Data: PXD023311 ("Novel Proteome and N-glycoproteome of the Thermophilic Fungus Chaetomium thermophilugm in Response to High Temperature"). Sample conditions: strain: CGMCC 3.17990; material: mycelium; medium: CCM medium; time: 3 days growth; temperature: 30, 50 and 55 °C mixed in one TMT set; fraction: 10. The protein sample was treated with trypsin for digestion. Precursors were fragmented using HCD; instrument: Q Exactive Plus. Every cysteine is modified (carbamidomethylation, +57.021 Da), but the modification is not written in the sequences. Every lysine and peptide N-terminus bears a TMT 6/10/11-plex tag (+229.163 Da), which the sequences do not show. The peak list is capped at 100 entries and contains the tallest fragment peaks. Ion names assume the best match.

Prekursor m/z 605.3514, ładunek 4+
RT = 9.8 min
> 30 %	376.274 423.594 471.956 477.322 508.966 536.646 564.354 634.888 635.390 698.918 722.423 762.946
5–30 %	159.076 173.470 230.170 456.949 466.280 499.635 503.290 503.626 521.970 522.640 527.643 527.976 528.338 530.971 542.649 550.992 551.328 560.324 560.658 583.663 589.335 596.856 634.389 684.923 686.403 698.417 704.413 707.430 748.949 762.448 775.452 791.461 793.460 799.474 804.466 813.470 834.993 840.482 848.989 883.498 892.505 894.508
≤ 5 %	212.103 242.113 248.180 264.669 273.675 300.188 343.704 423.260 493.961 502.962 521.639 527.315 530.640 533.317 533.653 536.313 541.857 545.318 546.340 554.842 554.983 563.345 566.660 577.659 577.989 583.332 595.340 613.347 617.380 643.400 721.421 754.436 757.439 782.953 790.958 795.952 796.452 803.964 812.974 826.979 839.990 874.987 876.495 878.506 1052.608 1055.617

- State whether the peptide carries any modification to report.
  No, there is none to report.

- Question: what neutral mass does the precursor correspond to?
  Neutral mass = 4 × (m/z − 1.00728) = 2417.376 Da.

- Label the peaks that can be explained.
  y1: 376.27
y2: 477.32
y3: 564.35
y4: 635.39
y5: 722.42
y6: 793.46
y7: 894.51
b5^2: 541.86
b7^2: 634.89
b7^3: 423.59
b8^2: 698.92
b8^3: 466.28
b9^2: 762.95
b9^3: 508.97
b10^2: 813.47
b10^3: 542.65
b11^2: 848.99
b12^2: 892.51
b12^3: 595.34
y3-18: 546.34
y3-18^2: 273.68
y4-18: 617.38
y5-18: 704.41
y6-18: 775.45
y7-18: 876.50
b9-17^2: 754.44
b10-18^2: 804.47
b11-18^2: 839.99
b11-17^2: 840.48
b12-18^2: 883.50
internal AS: 159.08
whole tag: 230.17

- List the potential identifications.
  {"KRPLEADQQTASASTK": "99%"}

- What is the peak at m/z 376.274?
  It is y1 at m/z 376.274: the last residue (K), charge 1+.

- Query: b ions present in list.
  b5, b7, b8, b9, b10, b11 and b12.